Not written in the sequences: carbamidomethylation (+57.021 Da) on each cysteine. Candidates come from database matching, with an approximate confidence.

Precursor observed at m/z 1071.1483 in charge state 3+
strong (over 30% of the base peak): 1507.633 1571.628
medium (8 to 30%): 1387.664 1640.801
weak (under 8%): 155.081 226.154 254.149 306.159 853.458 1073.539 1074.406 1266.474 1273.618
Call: FPPLGGGGGIGYEANPGVPPATMSGSM[Oxidation]MGSDMR
Probability: 0.25
Other contenders: FPPLGGGGGIGYEANPGVPPATMSGSMM[Oxidation]GSDMR, probability 0.25
Neutral mass: 3210.423 Da
Peak annotations, taking the likeliest candidate: 306.16 (y2), 1074.41 (y10), 1571.63 (y15), 853.46 (b10), 1073.54 (b12), 1273.62 (b14), 1387.66 (b15), 1640.80 (b18), 1507.63 (y15-CH4SO), 155.08 (PG internal), 254.15 (PGV internal)

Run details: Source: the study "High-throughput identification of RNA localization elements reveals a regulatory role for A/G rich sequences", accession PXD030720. Sample from Mus musculus. Conditions of this sample: material: RNA pull-down eluate from differentiated neuronal cell lysate; extract: desthiobiotinylated RNA affinity purification. Protein digestion was performed with trypsin. The experiment used Q Exactive HF as its mass spectrometer. These are deconvoluted peaks, so an ion of higher charge, the precursor included, can appear at its 1+ m/z.